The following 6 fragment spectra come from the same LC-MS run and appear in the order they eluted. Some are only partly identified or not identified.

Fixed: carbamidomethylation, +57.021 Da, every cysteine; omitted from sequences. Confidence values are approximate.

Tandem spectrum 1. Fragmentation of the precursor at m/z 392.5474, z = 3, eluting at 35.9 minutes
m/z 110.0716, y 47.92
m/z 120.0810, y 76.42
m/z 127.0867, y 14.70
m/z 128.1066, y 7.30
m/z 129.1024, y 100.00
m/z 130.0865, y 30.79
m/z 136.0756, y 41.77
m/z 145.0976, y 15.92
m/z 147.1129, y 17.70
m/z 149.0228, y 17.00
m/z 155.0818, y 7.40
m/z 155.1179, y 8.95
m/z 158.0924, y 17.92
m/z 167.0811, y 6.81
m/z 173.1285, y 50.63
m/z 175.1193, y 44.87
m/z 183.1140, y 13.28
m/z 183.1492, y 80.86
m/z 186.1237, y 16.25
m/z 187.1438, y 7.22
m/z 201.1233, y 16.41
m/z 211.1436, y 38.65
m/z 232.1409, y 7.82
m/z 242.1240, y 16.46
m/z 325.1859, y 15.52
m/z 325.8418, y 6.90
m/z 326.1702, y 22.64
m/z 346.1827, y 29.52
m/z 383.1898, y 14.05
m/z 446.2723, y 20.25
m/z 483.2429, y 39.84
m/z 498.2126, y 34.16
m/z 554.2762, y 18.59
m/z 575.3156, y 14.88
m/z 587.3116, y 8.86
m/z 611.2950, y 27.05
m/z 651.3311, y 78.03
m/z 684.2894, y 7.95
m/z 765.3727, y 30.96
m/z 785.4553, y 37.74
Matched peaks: y(1) +R 175.1193 | y(2) +G 232.1409 | y(3) +N 346.1827 | y(4) +H 483.2429 | y(4)²⁺ 242.1240 | y(5) +A 554.2762 | y(6) +P 651.3311 | y(6)²⁺ 326.1702 | y(7) +N 765.3727 | y(7)²⁺ 383.1898 | y(9)³⁺ +PL 325.8418 | b(2) +LS 201.1233 | y(1)-NH3 158.0924 | b(2)-H2O 183.1140 | a(2) 173.1285 | int(PL-CO) 183.1492 | int(PL) 211.1436 | int(PLN) 325.1859 | H immonium 110.0716
Peptide: LSPLNPAHNGR - 99%
Calculated mass: 1174.6207 Da
Share of listed intensity explained: 53%

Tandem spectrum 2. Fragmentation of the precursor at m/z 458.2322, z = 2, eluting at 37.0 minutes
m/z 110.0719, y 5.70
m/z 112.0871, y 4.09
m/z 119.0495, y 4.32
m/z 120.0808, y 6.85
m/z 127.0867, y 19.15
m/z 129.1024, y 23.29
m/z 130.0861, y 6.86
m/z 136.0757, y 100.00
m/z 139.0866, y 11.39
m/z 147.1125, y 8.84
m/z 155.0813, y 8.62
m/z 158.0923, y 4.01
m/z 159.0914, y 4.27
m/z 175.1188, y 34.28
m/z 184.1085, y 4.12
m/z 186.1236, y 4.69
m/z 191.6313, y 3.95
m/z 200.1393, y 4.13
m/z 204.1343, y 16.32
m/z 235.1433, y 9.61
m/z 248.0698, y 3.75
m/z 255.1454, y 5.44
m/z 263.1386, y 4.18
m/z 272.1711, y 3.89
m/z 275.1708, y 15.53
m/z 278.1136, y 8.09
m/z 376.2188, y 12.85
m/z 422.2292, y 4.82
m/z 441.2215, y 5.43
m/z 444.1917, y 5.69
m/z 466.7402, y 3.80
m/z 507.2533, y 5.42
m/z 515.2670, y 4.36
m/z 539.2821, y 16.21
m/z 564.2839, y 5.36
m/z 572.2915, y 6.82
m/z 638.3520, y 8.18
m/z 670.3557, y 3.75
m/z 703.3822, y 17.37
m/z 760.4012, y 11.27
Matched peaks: y(1) +K 147.1125 | y(2) +G 204.1343 | y(3) +A 275.1708 | y(4) +T 376.2188 | y(5) +Y 539.2821 | y(6) +V 638.3520 | b(3) +GGY 278.1136 | y(1)-H2O 129.1024 | y(1)-NH3 130.0861 | y(2)-H2O 186.1236 | int(YV-CO) 235.1433 | int(YV) 263.1386 | Y immonium 136.0757
Peptide: GGYVYTAGK - 99%
Calculated mass: 914.4498 Da
Share of listed intensity explained: 54%

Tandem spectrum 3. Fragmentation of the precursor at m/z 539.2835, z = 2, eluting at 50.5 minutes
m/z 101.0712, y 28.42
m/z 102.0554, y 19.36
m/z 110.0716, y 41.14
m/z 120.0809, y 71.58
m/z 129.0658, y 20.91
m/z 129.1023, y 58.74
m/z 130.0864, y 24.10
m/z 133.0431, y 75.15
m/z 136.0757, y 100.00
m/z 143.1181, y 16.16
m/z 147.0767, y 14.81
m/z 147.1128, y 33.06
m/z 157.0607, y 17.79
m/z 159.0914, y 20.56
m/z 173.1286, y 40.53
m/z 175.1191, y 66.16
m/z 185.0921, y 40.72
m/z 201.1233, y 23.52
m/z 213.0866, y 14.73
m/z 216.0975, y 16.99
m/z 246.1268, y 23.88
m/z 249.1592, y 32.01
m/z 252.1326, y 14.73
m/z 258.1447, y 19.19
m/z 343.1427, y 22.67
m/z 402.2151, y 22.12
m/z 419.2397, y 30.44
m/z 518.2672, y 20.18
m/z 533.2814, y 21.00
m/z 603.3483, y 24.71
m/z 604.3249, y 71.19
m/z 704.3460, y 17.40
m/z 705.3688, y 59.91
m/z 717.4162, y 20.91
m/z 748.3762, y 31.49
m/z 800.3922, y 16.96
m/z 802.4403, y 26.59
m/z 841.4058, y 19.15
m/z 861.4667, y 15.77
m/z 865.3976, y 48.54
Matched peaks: y(1) +K 147.1128 | y(6) 604.3249 | y(7) +L 717.4162 | b(2) +LS 201.1233 | y(1)-H2O 129.1023 | y(1)-NH3 130.0864 | y(2)-H2O 258.1447 | b(3)-H2O 343.1427 | a(2) 173.1286 | C(cam) immonium 133.0431
Peptide: LSCLGASLQ[Deamidated]K - 80%

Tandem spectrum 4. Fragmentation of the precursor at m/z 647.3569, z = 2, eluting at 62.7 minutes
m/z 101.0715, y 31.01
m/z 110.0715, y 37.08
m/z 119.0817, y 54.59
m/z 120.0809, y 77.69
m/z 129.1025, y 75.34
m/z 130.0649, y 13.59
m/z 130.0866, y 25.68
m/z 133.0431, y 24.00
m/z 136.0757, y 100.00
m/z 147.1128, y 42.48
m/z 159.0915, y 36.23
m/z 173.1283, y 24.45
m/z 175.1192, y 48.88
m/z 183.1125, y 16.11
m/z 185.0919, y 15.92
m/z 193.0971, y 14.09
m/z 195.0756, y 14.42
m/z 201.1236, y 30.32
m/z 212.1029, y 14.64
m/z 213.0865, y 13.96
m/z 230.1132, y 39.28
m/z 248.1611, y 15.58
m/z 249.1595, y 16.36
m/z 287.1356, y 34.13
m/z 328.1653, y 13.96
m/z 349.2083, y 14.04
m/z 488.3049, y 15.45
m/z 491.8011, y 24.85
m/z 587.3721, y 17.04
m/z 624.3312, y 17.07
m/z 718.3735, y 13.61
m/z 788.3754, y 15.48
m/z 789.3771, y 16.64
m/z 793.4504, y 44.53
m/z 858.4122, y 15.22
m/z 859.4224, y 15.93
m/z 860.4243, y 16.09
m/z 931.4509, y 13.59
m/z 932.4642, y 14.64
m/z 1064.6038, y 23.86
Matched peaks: y(1) +K 147.1128 | y(2) +T 248.1611 | y(3) +T 349.2083 | y(7) 793.4504 | y(10) +GLT 1064.6038 | b(2) +TQ 230.1132 | b(3) +G 287.1356 | y(1)-H2O 129.1025 | y(1)-NH3 130.0866 | b(2)-H2O 212.1029 | b(2)-NH3 213.0865 | Q immonium 101.0715 | F immonium 120.0809
Peptide: TQGLTPFTVTTK - 99%
Calculated mass: 1292.6976 Da
Share of listed intensity explained: 41%

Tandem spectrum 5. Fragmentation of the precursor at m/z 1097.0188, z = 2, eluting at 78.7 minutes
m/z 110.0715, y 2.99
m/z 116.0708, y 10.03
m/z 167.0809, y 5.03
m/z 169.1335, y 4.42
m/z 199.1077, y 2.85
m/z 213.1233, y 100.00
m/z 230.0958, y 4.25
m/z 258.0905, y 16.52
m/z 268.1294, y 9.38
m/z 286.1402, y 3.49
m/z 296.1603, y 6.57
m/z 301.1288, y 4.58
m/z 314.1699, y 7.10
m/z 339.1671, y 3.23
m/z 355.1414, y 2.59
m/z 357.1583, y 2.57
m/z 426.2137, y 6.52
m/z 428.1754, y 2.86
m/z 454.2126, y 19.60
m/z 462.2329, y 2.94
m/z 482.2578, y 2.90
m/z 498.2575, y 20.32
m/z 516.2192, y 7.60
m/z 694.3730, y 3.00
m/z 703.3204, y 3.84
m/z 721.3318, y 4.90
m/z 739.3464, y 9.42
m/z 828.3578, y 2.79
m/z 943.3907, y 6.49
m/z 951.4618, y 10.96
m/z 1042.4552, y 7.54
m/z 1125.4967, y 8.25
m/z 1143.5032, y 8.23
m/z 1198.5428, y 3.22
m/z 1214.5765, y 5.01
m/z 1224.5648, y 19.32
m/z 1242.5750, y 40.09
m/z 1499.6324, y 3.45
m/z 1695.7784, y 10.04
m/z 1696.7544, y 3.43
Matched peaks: y(1) +P 116.0708 | y(2) +P 213.1233 | y(3) +T 314.1699 | y(5) +PS 498.2575 | y(7) +PV 694.3730 | y(9) +PC 951.4618 | b(2) +HY 301.1288 | b(4) +TN 516.2192 | b(7) +PSQ 828.3578 | b(8) +D 943.3907 | b(9) +V 1042.4552 | b(10) +T 1143.5032 | b(11) +V 1242.5750 | b(15) 1695.7784 | y(3)-H2O 296.1603 | b(10)-H2O 1125.4967 | b(11)-H2O 1224.5648 | a(11) 1214.5765 | int(TP) 199.1077 | int(PC-CO) 230.0958 | int(PC) 258.0905 | int(PST-H2O) 268.1294 | int(PST) 286.1402 | int(PCP) 355.1414 | int(VPC) 357.1583 | int(PSQD) 428.1754 | int(VPCP) 454.2126 | int(PVPST) 482.2578 | H immonium 110.0715
Peptide: HYTNPSQDVTVPCPVPSTPP - 99%
Calculated mass: 2192.0208 Da
Share of listed intensity explained: 87%

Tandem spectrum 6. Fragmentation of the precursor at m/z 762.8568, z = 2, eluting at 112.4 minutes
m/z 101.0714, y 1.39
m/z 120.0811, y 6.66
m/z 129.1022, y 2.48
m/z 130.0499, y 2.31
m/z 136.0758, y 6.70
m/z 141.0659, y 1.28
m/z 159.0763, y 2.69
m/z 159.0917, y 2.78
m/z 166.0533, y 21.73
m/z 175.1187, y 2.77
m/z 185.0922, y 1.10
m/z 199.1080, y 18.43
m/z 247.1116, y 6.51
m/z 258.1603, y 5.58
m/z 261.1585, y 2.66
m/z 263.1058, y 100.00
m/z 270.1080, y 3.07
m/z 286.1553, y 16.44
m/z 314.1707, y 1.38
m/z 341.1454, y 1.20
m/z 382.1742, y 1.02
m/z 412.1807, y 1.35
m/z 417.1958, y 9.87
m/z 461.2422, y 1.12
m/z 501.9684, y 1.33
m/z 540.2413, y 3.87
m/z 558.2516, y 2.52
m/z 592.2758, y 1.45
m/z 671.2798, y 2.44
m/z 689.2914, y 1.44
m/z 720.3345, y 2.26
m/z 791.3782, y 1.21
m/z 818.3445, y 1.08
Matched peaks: y(1) +M[Oxidation] 166.0533 | y(2) +P 263.1058 | b(2) +GT 159.0763 | b(7) 558.2516 | b(8) +M 689.2914 | y(2)-CH4SO 199.1080 | b(2)-H2O 141.0659 | b(3)-H2O 270.1080 | b(4)-H2O 341.1454 | b(5)-H2O 412.1807 | b(7)-H2O 540.2413 | b(8)-H2O 671.2798 | b(9)-H2O 818.3445 | int(FL) 261.1585 | int(LEA) 314.1707 | int(FLEA) 461.2422 | F immonium 120.0811
Peptide: GTEAAGAMFLEAIPM[Oxidation] - 90%
Calculated mass: 1523.7000 Da
Share of listed intensity explained: 73%

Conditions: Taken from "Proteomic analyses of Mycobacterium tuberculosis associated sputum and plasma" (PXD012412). The study's record names Mycobacterium tuberculosis and Homo sapiens. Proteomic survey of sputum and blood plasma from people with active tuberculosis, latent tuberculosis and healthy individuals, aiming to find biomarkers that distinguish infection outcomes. Sample details: extract: FASP tryptic digest. Digestion: trypsin. The instrument in this experiment was Q Exactive; ions were fragmented by HCD.